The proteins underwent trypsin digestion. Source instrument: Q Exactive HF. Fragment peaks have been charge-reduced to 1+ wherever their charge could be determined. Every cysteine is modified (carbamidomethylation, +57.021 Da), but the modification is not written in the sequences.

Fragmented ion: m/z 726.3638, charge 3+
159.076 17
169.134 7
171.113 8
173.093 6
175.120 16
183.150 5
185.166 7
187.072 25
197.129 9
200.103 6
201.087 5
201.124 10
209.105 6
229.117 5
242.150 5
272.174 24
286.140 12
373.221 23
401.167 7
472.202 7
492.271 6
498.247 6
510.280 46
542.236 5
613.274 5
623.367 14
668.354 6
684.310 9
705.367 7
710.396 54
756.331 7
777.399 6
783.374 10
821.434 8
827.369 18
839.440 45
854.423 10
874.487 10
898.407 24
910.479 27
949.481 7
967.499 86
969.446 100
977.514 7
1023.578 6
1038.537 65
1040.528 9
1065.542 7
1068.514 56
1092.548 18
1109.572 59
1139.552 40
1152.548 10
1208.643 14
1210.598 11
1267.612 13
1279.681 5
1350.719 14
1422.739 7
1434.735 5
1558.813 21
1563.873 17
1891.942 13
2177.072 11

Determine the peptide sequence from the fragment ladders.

A precursor at m/z 726.3638 with charge 3+ means a neutral mass of 2176.070 Da.

y ladder from the C-terminus, baseline water + proton = 19.018:
y1 175.120: +156.102 = R
y2 272.174: +97.054 = P
y3 373.221: +101.047 = T
y4 510.280: +137.059 = H
y5 623.367: +113.087 = L/I
y6 710.396: +87.029 = S
y7 839.440: +129.044 = E
y8 910.479: +71.039 = A
y9 967.499: +57.020 = G
y10 1038.537: +71.038 = A
y11 1109.572: +71.035 = A
y12 1208.643: +99.071 = V
y13 1279.681: +71.038 = A
y14 1350.719: +71.038 = A
y16 1558.813: +208.094 = perhaps A + H (order unknown)
y? 1891.942: +333.129 = perhaps F + W, or M(+15.99) + W (order unknown)
Last y ion to whole peptide (MH+): 285.13 = perhaps E + R, or V + W (order unknown)

b series, N-terminal end first, starting from the mass of a proton (1.007):
b? 187.072: +186.065 = perhaps W, or A + D, or E + G (order unknown)
b? 286.140: +99.068 = V
b? 401.167: +115.027 = D
b? 472.202: +71.035 = A
b? 756.331: +284.129 = perhaps F + H (order unknown)
b? 827.369: +71.038 = A
b? 898.407: +71.038 = A
b? 969.446: +71.039 = A
b? 1068.514: +99.068 = V
b? 1139.552: +71.038 = A
b? 1210.598: +71.046 = A
b? 1267.612: +57.014 = G

Given the precursor mass, the b ion at 472.202 and the y ion at 1558.813 break bonds that are 147.07 apart: F
Given the precursor mass, the b ion at 756.331 and the y ion at 1558.813 break bonds that are 137.06 apart: H

Combined: [gap 186.065]VDAFHAAAVAAGAESLHTPR. These steps give only the mass of each gap. L stands for leucine or isoleucine, which have the same mass.

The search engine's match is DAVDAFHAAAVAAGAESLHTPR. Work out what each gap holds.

- DA: calculated 186.064, observed 186.065
Calculated mass 2176.066 Da; observed 2176.070 Da.

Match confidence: very high
Fragment annotation:
- a2, 159.076
- int AV, 171.113
- int AE-CO, 173.093
- y1, 175.120
- b2, 187.072
- int AAG, 200.103
- int AE, 201.087
- int SL, 201.124
- int HA, 209.105
- int AAV, 242.150
- y2, 272.174
- b3, 286.140
- y3, 373.221
- b4, 401.167
- b5, 472.202
- y4-H2O, 492.271
- y4, 510.280
- y5, 623.367
- y6, 710.396
- b7, 756.331
- y7-H2O, 821.434
- b8, 827.369
- y7, 839.440
- b9, 898.407
- y8, 910.479
- y9-H2O, 949.481
- y9, 967.499
- b10, 969.446
- y10, 1038.537
- b11, 1068.514
- y11-NH3, 1092.548
- y11, 1109.572
- b12, 1139.552
- y12, 1208.643
- b13, 1210.598
- b14, 1267.612
- y13, 1279.681
- y14, 1350.719
- y16, 1558.813
- y19, 1891.942
- precursor, 2177.072